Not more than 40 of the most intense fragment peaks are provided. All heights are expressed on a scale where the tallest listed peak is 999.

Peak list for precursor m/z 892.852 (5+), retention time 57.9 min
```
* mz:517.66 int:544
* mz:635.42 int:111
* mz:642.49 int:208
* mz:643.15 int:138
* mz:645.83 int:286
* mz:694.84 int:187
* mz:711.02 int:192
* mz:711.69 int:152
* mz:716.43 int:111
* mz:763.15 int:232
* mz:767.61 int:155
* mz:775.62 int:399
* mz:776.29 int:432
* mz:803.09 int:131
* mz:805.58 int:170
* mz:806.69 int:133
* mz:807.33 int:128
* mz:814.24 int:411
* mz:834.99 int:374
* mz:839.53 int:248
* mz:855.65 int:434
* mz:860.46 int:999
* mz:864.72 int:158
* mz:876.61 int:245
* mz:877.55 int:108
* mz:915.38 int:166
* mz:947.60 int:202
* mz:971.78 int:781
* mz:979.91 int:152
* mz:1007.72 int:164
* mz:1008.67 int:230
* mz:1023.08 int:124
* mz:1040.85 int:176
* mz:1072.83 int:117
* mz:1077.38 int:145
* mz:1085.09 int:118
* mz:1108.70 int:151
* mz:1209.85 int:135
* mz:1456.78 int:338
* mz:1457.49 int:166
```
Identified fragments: {"642.49": "b9(2+)", "711.02": "b10(2+)", "716.43": "b17(3+)", "775.62": "b11(2+)", "805.58": "y6", "860.46": "b18(3+)", "876.61": "y7", "877.55": "y7+i", "915.38": "y21(3+)", "1007.72": "y8", "1108.70": "y9", "1209.85": "y10"}
Likeliest peptide: [TMTpro]-RPPNSVVTQHEPAGQNEK[TMTpro]PVGSFWTTMAEEDEQR (fairly confident)
Modified residues: a TMTpro tag on the N-terminus and a TMTpro tag on K18
Molecular formula: C180[13C]14H301N51[15N]4O63S
Calculated monoisotopic mass: 4459.2112 Da
Matched intensity: 31%
Bonds covered: 11 of 33
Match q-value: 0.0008
Taxon: Homo sapiens
Precursor neutral mass: 4459.224 Da
Order taken from the database: R1-Q9, P12-A13, G14-E17, P19-W24, E29-R34

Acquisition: The sample is from Homo sapiens. The sample: strain: Ramos; material: cells. The proteins were cleaved with trypsin. Fragmented by CID. MS2 resolution: low (0.5 m/z tolerance).